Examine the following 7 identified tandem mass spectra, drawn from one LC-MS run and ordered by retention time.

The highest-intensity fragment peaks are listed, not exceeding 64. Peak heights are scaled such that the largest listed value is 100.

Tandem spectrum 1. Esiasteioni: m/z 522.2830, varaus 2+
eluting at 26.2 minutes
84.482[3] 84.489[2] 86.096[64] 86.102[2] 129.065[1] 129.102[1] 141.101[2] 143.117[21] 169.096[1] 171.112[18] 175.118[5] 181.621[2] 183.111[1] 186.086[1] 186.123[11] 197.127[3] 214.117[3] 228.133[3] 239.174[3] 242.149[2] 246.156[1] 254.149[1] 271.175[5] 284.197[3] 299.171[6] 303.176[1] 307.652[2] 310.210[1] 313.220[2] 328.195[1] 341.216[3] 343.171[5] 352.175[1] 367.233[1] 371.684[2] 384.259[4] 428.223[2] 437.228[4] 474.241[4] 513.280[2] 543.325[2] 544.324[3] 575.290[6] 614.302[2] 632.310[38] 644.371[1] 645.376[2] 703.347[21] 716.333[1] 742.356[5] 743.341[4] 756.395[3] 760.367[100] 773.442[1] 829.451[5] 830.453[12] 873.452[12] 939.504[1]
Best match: GLIGAGTNNAR (0.99)
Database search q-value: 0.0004; Precursor neutral mass: 1042.551 Da; Order not shown by the fragments: G1-L2
Peaks accounted for: 175.12 y1; 246.16 y2; 474.24 y4; 575.29 y5; 632.31 y6; 703.35 y7; 352.18 y7++; 760.37 y8; 873.45 y9; 437.23 y9++; 171.11 b2; 284.20 b3; 341.22 b4; 343.17 y3-NH3; 614.30 y6-H2O; 307.65 y6-H2O++; 742.36 y8-H2O; 743.34 y8-NH3; 371.68 y8-H2O++; 428.22 y9-H2O++; 143.12 a2; 313.22 a4; 513.28 p-H2O++; 129.07 internal-GA; 186.09 internal-NA; 242.15 internal-IGA; 299.17 internal-IGAG; 86.10 imm(L/I)

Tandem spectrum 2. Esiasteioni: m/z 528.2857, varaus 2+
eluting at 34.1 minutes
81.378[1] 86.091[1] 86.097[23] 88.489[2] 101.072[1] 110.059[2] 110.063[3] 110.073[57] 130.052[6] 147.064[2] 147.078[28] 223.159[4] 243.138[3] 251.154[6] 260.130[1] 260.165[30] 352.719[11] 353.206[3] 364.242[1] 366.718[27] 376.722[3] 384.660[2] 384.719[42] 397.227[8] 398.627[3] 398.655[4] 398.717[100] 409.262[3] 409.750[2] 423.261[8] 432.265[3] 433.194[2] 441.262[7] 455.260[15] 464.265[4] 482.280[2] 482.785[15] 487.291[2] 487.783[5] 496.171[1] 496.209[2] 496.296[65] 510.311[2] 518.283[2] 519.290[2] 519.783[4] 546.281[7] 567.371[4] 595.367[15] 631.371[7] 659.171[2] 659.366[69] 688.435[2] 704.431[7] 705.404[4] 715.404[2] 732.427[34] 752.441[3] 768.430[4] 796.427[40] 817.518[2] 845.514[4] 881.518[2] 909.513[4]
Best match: M[Oxidation]REILHIQ (0.99)
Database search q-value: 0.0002; Precursor neutral mass: 1054.557 Da; Order not shown by the fragments: M1-R2
Peaks accounted for: 147.08 y1; 260.17 y2; 397.23 y3; 510.31 y4; 752.44 y6; 376.72 y6++; 433.19 b3; 546.28 b4; 659.37 b5; 796.43 b6; 398.72 b6++; 909.51 b7; 455.26 b7++; 130.05 y1-NH3; 243.14 y2-NH3; 482.28 b4-CH4SO; 595.37 b5-CH4SO; 732.43 b6-CH4SO; 845.51 b7-CH4SO; 518.28 a4; 631.37 a5; 768.43 a6; 881.52 a7; 496.30 p-CH4SO++; 519.29 p-H2O++; 519.78 p-NH3++; 223.16 internal-LH-CO; 251.15 internal-LH; 364.24 internal-ILH; 86.10 imm(L/I); 101.07 imm(Q); 110.07 imm(H)

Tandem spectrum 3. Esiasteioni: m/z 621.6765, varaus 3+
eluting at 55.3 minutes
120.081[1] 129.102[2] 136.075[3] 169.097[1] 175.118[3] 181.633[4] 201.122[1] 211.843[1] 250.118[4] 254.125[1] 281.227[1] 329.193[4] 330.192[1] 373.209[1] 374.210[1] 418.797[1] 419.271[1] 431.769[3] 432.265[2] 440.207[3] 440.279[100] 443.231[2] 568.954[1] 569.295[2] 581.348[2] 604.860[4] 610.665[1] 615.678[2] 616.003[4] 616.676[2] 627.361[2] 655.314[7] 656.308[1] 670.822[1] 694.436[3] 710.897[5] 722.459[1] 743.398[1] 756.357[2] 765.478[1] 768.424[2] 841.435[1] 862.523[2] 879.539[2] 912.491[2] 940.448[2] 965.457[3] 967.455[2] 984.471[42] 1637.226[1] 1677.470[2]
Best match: ATNRPDTLDPALLRPGR (0.90)
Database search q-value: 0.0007; Precursor neutral mass: 1862.008 Da; Order not shown by the fragments: A1-R4, P5-D6, L8-D9, P10-R14, P15-G16
Peaks accounted for: 175.12 y1; 329.19 y3; 879.54 y8; 440.28 y8++; 604.86 y11++; 710.90 y13++; 443.23 b4; 655.31 b6; 756.36 b7; 984.47 b9; 581.35 y5-NH3; 694.44 y6-NH3; 765.48 y7-NH3; 862.52 y8-NH3; 431.77 y8-NH3++; 967.46 b9-NH3; 615.68 p-H2O+++; 616.00 p-NH3+++; 169.10 internal-PA

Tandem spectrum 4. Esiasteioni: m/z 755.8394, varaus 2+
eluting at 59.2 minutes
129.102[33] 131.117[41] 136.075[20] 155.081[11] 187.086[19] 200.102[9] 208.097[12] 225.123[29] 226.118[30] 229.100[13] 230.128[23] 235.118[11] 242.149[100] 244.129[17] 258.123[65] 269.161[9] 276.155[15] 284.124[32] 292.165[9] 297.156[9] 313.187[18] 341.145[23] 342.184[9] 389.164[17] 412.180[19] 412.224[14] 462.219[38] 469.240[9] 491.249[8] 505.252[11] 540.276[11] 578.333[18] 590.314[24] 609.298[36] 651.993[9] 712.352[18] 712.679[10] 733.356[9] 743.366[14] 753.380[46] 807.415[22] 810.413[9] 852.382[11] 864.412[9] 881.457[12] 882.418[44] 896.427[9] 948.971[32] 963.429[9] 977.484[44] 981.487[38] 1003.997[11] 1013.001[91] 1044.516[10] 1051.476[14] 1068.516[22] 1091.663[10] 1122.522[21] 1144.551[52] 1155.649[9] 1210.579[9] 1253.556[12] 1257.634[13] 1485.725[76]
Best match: AWMAAQDQPHENL (0.85); or something unlisted (0.15)
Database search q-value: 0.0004; Precursor neutral mass: 1509.664 Da; Order not shown by the fragments: A1-W2, A5-Q6, D7-Q8, P9-L13
Peaks accounted for: 609.30 y5; 852.38 y7; 1051.48 y9; 1122.52 y10; 1253.56 y11; 258.12 b2; 389.16 b3; 230.13 a2

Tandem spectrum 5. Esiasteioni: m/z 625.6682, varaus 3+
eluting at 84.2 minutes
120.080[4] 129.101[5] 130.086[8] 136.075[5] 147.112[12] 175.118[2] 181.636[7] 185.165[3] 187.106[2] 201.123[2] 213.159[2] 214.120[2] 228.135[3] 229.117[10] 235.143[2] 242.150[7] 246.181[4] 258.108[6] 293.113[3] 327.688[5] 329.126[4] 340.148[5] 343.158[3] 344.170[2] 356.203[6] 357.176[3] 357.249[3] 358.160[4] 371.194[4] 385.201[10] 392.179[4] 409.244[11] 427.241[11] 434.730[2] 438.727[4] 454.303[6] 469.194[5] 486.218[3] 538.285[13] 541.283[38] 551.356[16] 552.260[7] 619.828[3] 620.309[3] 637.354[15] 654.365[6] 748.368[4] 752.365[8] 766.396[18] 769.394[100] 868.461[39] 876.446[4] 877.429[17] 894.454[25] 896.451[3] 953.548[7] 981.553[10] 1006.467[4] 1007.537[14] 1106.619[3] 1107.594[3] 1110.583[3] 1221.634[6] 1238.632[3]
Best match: RAGAANLDVIQEVEYVK (0.99)
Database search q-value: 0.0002; Precursor neutral mass: 1873.983 Da; Order not shown by the fragments: R1-A4
Peaks accounted for: 147.11 y1; 246.18 y2; 409.24 y3; 538.29 y4; 637.35 y5; 766.40 y6; 894.45 y7; 1007.54 y8; 1221.63 y10; 356.20 b4; 427.24 b5; 541.28 b6; 654.37 b7; 327.69 b7++; 769.39 b8; 385.20 b8++; 868.46 b9; 434.73 b9++; 981.55 b10; 619.83 b12++; 129.10 y1-H2O; 130.09 y1-NH3; 876.45 y7-H2O; 877.43 y7-NH3; 438.73 y7-H2O++; 752.37 b8-NH3; 953.55 a10; 185.17 internal-VI-CO; 201.12 internal-LD-CO; 213.16 internal-VI; 228.14 internal-NL; 229.12 internal-LD; 242.15 internal-IQ; 258.11 internal-QE; 293.11 internal-EY; 340.15 internal-EVE-H2O; 343.16 internal-NLD; 357.18 internal-QEV; 358.16 internal-EVE; 371.19 internal-IQE; 392.18 internal-VEY; 486.22 internal-QEVE; 136.08 imm(Y)

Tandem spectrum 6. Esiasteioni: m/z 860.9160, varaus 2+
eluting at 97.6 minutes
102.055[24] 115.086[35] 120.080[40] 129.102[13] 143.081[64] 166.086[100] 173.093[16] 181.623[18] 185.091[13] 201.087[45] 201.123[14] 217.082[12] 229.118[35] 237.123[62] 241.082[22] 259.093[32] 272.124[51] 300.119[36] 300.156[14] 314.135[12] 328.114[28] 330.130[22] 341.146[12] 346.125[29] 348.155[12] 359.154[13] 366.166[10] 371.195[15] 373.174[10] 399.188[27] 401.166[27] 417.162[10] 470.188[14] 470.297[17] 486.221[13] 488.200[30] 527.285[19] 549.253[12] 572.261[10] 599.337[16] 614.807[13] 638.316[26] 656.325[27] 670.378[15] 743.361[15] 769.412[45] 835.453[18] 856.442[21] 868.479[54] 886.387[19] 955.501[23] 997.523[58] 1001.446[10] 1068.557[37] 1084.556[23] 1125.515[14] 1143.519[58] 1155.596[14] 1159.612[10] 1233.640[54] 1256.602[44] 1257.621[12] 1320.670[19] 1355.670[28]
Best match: AAEESPSDVKEIVEAF (0.99)
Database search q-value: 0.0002; Precursor neutral mass: 1719.817 Da; Order not shown by the fragments: P6-V9, K10-E11
Peaks accounted for: 166.09 y1; 237.12 y2; 366.17 y3; 835.45 y7; 1233.64 y11; 1320.67 y12; 143.08 b2; 272.12 b3; 401.17 b4; 488.20 b5; 886.39 b9; 1143.52 b11; 572.26 b11++; 1256.60 b12; 1355.67 b13; 348.16 y3-H2O; 470.19 b5-H2O; 1125.52 b11-H2O; 115.09 a2; 373.17 a4; 173.09 internal-AE-CO; 185.09 internal-SP; 201.09 internal-AE; 201.12 internal-VE-CO; 217.08 internal-ES; 229.12 internal-VE; 241.08 internal-EE-H2O; 259.09 internal-EE; 300.12 internal-PSD; 300.16 internal-VEA; 314.14 internal-ESP; 328.11 internal-EES-H2O; 330.13 internal-AEE; 346.13 internal-EES; 399.19 internal-PSDV; 417.16 internal-AEES; 470.30 internal-VKEI; 527.29 internal-PSDVK; 656.33 internal-PSDVKE; 102.06 imm(E); 120.08 imm(F)

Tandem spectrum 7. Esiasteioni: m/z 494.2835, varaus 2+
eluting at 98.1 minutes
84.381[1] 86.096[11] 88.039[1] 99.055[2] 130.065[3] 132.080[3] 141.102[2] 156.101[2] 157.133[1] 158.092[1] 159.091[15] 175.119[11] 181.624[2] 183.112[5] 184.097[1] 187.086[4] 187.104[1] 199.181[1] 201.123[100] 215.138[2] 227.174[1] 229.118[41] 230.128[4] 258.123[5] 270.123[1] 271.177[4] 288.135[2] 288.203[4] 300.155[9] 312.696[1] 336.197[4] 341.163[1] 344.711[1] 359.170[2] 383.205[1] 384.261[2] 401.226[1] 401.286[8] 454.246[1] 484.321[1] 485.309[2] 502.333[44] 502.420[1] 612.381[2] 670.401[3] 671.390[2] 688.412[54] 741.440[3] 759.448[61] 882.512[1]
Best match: DLAWTLLR (0.99)
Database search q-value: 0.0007; Precursor neutral mass: 986.552 Da; Order not shown by the fragments: D1-L2
Peaks accounted for: 175.12 y1; 288.20 y2; 401.29 y3; 502.33 y4; 688.41 y5; 344.71 y5++; 759.45 y6; 229.12 b2; 300.16 b3; 158.09 y1-NH3; 271.18 y2-NH3; 384.26 y3-NH3; 484.32 y4-H2O; 485.31 y4-NH3; 670.40 y5-H2O; 671.39 y5-NH3; 336.20 y5-NH3++; 741.44 y6-H2O; 88.04 a1; 201.12 a2; 199.18 internal-LL-CO; 215.14 internal-TL; 227.17 internal-LL; 230.13 internal-AW-CO; 258.12 internal-AW; 270.12 internal-WT-H2O; 288.14 internal-WT; 341.16 internal-AWT-H2O; 359.17 internal-AWT; 86.10 imm(L/I); 159.09 imm(W)

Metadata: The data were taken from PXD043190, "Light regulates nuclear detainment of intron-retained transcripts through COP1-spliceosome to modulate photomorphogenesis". Origin (species): Arabidopsis thaliana. Sample details: genotype: DCS2 overexpression (YFP tag); treatment: immunoprecipitation bait DCS2 (YFP tag). Protein digestion was performed with trypsin. Instrument and fragmentation method: Orbitrap Fusion, HCD.